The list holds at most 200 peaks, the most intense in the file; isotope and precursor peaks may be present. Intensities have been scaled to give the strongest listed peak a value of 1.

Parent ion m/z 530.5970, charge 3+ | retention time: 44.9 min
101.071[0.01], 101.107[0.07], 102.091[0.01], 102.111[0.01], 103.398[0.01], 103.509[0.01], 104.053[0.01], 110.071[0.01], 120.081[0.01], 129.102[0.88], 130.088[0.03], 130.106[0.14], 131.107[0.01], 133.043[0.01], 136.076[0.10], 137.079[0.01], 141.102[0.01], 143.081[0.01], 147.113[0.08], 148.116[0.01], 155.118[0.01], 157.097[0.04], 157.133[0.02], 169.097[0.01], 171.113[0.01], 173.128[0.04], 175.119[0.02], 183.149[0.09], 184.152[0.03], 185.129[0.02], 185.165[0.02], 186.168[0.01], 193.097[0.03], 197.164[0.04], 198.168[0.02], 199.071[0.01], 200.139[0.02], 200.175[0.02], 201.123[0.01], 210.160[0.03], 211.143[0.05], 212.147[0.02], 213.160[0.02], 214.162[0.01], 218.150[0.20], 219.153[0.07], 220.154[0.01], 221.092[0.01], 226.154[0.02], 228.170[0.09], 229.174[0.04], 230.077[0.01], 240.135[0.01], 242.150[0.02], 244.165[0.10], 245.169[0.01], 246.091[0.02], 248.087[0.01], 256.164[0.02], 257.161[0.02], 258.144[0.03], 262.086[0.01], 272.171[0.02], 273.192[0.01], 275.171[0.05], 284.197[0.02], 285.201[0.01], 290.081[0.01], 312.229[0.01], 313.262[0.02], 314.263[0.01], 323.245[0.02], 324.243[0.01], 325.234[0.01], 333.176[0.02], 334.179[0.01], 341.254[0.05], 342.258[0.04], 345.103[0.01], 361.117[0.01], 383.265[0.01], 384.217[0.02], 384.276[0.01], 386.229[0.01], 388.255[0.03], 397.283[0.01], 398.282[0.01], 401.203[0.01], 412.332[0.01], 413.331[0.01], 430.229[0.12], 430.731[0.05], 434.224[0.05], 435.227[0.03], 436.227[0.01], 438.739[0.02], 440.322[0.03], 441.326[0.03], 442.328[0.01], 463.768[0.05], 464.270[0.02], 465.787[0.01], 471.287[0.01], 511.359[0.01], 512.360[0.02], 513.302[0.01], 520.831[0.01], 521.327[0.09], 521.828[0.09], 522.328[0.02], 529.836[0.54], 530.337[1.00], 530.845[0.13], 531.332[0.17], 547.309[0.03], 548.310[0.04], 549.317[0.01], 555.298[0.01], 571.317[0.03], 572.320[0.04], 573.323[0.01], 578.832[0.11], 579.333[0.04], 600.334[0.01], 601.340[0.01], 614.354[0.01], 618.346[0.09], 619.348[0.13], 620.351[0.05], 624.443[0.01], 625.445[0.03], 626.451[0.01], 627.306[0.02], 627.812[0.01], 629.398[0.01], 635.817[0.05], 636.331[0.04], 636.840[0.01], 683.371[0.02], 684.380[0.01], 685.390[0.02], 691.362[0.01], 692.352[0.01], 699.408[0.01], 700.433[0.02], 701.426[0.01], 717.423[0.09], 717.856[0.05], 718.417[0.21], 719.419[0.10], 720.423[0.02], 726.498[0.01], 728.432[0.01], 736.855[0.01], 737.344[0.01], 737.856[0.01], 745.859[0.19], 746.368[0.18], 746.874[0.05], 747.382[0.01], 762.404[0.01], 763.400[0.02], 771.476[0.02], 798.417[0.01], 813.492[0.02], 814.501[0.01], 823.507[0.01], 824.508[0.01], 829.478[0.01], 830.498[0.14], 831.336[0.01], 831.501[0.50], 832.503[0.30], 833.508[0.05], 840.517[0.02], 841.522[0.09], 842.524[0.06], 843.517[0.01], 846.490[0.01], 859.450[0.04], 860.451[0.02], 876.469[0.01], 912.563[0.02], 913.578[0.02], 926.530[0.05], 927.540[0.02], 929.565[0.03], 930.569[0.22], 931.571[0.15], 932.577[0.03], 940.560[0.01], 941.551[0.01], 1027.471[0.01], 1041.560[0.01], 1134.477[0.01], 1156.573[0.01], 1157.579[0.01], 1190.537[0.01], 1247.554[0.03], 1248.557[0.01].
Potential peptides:
#1 VGYNDDPTKENLPK (confident, 99%)
Modified residues: none; Calculated mass: 1588.7733 Da; Matched intensity: 21%; Backbone bonds with an ion: 10 of 13; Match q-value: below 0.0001
Annotated peaks:
- 129.102: a2
- 745.859: y13²⁺
- 130.106: a2 M+1
- 244.165: y2
- 136.076: imm. Y
- 147.113: y1
- 101.107: imm. K
- 463.768: y8²⁺
- 926.530: y8
- 635.817: y11²⁺
- 157.097: b2
- 130.088: y1-NH3
- 464.270: y8²⁺ M+1
- 927.540: y8 M+1
- 226.154: y2-H2O
- 627.306: y11-NH3²⁺
- 683.371: int(PTKENL)
- 737.344: y13-NH3²⁺
- 148.116: y1 M+1
- 600.334: y5
- 345.103: int(NDD)
- 131.107: a2 M+2
- 728.432: y6
- 1041.560: y9
- 829.478: y7
- 684.380: int(PTKENL) M+1
- 245.169: y2 M+1
- 736.855: y13-H2O²⁺
- 627.812: y11-NH3²⁺ M+1
- 102.111: imm. K M+1
- 137.079: imm. Y M+1
- 601.340: y5 M+1
Probably co-isolated: KVIVAITDAK (2+, m/z 529.33): y2 218.150, b2 228.170, y3 333.176, b3 341.254, y4 434.224, b4 440.322, b5 511.359, y5 547.309, y6 618.346, b6 624.443, y8 830.498, b8 840.517, y9 929.565

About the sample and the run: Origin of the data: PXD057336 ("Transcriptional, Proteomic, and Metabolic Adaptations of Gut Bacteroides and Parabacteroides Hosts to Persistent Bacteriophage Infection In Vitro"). Protease: trypsin. MS/MS on Orbitrap Exploris 480, fragmentation by HCD.